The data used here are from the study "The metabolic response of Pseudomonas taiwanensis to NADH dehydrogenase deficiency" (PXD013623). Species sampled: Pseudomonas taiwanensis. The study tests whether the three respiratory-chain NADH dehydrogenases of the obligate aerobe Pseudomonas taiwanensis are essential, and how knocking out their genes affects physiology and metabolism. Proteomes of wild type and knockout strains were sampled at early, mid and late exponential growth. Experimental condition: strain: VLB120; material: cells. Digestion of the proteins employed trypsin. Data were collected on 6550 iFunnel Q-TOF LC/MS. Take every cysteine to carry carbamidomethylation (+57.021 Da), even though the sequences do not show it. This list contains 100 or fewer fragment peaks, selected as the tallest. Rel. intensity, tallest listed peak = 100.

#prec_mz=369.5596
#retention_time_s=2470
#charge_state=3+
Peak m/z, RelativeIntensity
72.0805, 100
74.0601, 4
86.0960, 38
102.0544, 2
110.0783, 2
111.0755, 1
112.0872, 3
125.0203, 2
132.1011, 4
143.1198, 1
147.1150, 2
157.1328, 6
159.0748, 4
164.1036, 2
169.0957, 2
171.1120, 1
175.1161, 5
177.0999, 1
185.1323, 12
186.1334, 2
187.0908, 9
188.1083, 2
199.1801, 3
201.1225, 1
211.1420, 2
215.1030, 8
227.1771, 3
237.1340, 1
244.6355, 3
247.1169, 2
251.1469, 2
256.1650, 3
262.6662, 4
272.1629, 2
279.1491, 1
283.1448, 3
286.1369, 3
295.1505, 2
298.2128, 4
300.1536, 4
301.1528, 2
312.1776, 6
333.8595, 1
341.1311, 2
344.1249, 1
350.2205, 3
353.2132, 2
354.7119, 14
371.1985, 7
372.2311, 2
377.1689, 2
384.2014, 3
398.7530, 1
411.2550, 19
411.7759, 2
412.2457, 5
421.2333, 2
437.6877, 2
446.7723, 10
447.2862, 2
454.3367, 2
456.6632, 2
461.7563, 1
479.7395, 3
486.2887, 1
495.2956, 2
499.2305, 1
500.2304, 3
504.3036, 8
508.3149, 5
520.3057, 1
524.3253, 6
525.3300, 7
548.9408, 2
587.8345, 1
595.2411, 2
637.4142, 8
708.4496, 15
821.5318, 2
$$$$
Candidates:
1. VDALALIVHR [99%]
PTMs: none; Calculated mass: 1105.6608 Da; Intensity explained: 54%; Bonds covered: 8 of 9; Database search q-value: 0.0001; Species: Pseudomonas taiwanensis; Observed mass: 1105.657 Da; Residues whose order the peaks leave open: I7-V8
Peak assignments: {"175.1161": "y1 +R", "312.1776": "y2 +H", "524.3253": "y4 +IV", "262.6662": "y4^2", "637.4142": "y5 +L", "708.4496": "y6 +A", "821.5318": "y7 +L", "504.3036": "y9^2 +DA", "215.1030": "b2 +VD", "286.1369": "b3 +A", "295.1505": "y2-NH3", "495.2956": "y9-H2O^2", "237.1340": "VH internal", "256.1650": "ALA internal", "298.2128": "LAL internal", "300.1536": "DAL internal", "350.2205": "IVH internal", "72.0805": "immonium V", "86.0960": "immonium L/I", "112.0872": "immonium R-NH3"}